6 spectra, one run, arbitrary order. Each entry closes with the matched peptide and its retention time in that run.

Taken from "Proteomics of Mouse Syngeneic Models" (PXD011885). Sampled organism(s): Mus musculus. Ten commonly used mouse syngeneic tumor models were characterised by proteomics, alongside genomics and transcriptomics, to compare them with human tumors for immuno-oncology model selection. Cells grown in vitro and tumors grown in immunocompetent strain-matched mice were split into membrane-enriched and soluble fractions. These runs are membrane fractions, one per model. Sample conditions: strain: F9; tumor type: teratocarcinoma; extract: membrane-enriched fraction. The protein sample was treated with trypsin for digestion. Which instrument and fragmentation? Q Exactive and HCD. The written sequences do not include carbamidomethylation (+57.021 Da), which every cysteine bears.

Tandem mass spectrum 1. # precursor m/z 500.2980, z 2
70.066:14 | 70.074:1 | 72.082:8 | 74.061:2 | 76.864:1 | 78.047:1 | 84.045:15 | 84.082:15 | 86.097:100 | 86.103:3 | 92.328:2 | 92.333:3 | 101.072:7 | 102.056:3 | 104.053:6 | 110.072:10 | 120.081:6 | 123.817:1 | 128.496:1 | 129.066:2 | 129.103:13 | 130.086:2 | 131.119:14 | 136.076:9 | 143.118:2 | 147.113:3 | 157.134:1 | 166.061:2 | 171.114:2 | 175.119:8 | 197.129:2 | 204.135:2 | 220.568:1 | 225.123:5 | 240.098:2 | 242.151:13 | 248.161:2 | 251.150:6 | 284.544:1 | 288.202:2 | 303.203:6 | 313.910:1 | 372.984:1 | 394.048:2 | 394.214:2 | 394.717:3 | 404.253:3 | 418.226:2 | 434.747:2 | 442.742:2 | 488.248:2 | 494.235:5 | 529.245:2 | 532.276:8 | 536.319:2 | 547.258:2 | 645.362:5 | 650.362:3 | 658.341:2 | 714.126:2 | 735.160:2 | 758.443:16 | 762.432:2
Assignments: y1 +K (147.113), y3 +GV (303.203), y4 +D (418.226), y5 +N (532.276), y6 +I (645.362), y7 +L (758.443), b2 +IQ (242.151), y1-H2O (129.103), y1-NH3 (130.086), y8-H2O 2+ (434.747), b2-NH3 (225.123), imm. V (72.082), imm. Q-NH3 (84.045), imm. K-NH3 (84.082), imm. L/I (86.097), imm. Q (101.072)
Sequences that fit:
#1 IQLINDGVK | secure
RT: 63.0 min

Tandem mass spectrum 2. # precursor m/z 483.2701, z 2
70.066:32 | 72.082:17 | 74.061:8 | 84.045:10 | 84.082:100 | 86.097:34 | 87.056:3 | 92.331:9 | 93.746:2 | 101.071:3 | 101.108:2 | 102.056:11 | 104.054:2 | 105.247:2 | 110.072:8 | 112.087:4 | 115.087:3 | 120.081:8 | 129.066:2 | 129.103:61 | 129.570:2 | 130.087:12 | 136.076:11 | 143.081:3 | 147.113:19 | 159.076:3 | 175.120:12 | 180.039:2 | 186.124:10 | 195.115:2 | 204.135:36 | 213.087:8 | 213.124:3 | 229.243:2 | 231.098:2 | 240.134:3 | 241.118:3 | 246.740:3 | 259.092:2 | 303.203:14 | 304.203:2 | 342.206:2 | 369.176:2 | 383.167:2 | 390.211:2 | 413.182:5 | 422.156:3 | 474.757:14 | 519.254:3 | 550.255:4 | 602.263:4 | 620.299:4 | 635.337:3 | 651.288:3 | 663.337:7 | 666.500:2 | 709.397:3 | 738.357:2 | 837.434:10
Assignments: y1 +K (147.113), y2 +G (204.135), y3 +V (303.203), y7 (837.434), b4 (550.255), b5 +I (663.337), y1-H2O (129.103), y1-NH3 (130.087), y2-H2O (186.124), b2-H2O (240.134), b2-NH3 (241.118), b3-H2O (369.176), a1 (101.108), a5 (635.337), parent-NH3 2+ (474.757), internal EEY (422.156), imm. V (72.082), imm. E-H2O (84.045), imm. K-NH3 (84.082), imm. L/I (86.097), imm. E (102.056), imm. Y (136.076)
Sequences that fit:
#1 KEEYIVGK | secure
RT: 32.5 min

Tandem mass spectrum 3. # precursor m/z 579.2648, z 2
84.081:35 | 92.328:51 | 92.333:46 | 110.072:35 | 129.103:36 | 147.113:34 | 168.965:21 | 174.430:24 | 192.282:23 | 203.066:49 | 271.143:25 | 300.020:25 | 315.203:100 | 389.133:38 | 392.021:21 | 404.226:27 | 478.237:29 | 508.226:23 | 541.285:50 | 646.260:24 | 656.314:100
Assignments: y4 (404.226), y5 +H (541.285), y5 2+ (271.143), y6 +D (656.314), y9 2+ +ADI (478.237), b2 +SD (203.066), b4 +AD (389.133), imm. H (110.072)
Sequences that fit:
#1 SDADIDHTAGR | secure
RT: 28.2 min

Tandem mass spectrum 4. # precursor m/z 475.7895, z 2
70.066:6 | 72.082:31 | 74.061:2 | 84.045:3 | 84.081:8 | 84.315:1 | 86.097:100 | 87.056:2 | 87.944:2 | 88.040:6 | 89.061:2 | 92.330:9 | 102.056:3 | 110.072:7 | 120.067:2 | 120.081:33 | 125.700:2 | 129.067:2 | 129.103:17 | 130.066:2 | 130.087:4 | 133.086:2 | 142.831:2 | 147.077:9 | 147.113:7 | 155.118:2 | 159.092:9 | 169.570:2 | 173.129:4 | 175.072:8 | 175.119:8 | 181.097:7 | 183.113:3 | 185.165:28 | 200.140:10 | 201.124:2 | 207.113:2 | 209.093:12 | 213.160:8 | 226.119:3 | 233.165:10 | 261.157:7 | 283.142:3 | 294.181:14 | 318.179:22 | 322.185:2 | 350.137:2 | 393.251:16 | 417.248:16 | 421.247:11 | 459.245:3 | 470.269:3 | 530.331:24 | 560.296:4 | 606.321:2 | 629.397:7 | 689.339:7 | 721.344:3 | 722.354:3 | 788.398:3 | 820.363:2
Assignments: y1 +K (147.113), y2 +N (261.157), y3 +G (318.179), y4 +V (417.248), y5 +L (530.331), y6 +V (629.397), b2 +[Gln->pyro-Glu]-QP (209.093), b4 +LV (421.247), y1-H2O (129.103), y1-NH3 (130.087), a1 (84.045), a2 (181.097), a3 (294.181), a4 (393.251), internal LV-CO (185.165), internal LV (213.160), imm. P (70.066), imm. V (72.082), imm. K-NH3 (84.081), imm. L/I (86.097), imm. N (87.056)
Sequences that fit:
#1 [Gln->pyro-Glu]-QPLVLVGNK | secure
RT: 90.1 min

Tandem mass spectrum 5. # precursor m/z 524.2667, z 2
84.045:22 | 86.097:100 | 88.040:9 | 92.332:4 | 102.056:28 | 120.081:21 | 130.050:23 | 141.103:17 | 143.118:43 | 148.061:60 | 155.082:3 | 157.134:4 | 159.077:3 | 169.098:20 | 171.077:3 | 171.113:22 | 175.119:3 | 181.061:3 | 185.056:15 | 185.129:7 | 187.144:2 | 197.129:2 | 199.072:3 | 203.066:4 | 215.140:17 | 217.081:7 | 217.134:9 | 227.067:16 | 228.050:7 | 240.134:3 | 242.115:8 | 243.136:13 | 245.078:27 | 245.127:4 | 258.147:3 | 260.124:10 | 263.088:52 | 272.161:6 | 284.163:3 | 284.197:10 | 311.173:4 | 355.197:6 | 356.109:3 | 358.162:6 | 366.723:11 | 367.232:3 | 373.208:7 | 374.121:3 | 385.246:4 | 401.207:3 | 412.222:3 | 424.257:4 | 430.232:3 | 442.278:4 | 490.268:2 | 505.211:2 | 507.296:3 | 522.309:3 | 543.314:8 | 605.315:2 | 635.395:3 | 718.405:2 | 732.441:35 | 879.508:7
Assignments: y1 +E (148.061), y2 +D (263.088), y4 +LE (505.211), b2 +GI (171.113), b3 +L (284.197), b4 +T (385.246), b6 +SA (543.314), y1-H2O (130.050), y2-H2O (245.078), y3-H2O (374.121), b4-H2O (367.232), a2 (143.118), internal AL-CO (157.134), internal SA (159.077), internal AL (185.129), internal LT-CO (187.144), internal LT-H2O (197.129), internal LT (215.140), internal TSA-H2O (242.115), internal LE (243.136), internal TSA (260.124), internal SAL (272.161), internal LED (358.162), internal LTSA (373.208), imm. E-H2O (84.045), imm. L/I (86.097), imm. D (88.040), imm. E (102.056)
Sequences that fit:
#1 GILTSALEDE | secure
RT: 95.4 min

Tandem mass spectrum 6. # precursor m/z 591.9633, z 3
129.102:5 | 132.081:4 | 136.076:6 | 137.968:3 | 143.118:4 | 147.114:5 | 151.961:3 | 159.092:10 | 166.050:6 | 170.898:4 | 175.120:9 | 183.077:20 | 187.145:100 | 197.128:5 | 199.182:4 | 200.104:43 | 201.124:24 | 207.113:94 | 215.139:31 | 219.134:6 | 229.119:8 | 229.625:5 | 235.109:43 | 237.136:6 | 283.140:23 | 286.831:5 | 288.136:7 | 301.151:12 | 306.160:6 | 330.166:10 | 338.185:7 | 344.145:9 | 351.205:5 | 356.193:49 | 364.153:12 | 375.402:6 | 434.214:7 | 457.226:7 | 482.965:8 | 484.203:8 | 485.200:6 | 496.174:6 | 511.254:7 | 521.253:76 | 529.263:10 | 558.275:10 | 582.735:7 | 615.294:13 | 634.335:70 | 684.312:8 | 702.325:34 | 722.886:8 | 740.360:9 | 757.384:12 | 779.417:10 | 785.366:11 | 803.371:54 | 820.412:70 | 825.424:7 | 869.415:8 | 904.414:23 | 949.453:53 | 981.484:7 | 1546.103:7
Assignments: y2 +SI (219.134), y3 +H (356.193), y5 +CV (615.294), y6 +S (702.325), y7 +T (803.371), y8 +T (904.414), b2 +AQ (200.104), b3 +T (301.151), b5 +ID (529.263), y2-H2O (201.124), y3-H2O (338.185), y6-H2O (684.312), y7-H2O (785.366), b2-NH3 (183.077), b3-H2O (283.140), b5-H2O (511.254), internal TID (330.166), internal DLD (344.145)
Sequences that fit:
#1 AQTIDLDLTTSCVHSI | secure
RT: 98.6 min